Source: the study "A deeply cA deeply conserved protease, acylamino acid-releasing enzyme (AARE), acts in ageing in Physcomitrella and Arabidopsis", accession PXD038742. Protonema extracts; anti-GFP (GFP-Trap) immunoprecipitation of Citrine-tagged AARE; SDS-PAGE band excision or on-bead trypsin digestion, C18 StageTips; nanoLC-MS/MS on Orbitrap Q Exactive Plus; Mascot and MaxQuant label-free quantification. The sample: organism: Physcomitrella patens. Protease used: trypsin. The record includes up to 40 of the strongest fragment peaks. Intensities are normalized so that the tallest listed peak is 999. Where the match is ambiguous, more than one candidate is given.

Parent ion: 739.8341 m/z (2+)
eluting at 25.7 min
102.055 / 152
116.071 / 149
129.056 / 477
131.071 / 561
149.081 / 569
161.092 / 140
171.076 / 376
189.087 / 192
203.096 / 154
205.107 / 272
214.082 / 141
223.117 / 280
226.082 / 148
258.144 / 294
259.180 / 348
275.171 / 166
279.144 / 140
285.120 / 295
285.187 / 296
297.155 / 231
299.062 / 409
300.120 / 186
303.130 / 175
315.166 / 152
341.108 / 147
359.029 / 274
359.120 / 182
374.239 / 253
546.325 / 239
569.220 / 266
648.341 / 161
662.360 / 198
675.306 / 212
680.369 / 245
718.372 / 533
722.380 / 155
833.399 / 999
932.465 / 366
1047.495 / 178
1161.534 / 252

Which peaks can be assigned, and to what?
{"275.171": "y2", "374.239": "y3", "546.325": "y5", "718.372": "y7", "833.399": "y8", "932.465": "y9", "1047.495": "y10", "1161.534": "y11", "189.087": "b2", "258.144": "y2-NH3", "171.076": "b2-H2O", "300.120": "b3-H2O", "161.092": "a2", "341.108": "int. END-H2O", "359.120": "int. END", "102.055": "immonium E"}

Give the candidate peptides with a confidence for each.
STENDVDGDATVQK
Assignment confidence: confident, 99%

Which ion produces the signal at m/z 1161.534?
m/z 1161.534 is identified as y11, representing the last 11 residues (NDVDGDATVQK), charge 1+.

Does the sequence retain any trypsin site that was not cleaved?
It has none.

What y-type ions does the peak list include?
y2, y3, y5, y7, y8, y9, y10 and y11.

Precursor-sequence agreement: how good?
Calculated m/z: 739.8339; error: +0.3 ppm.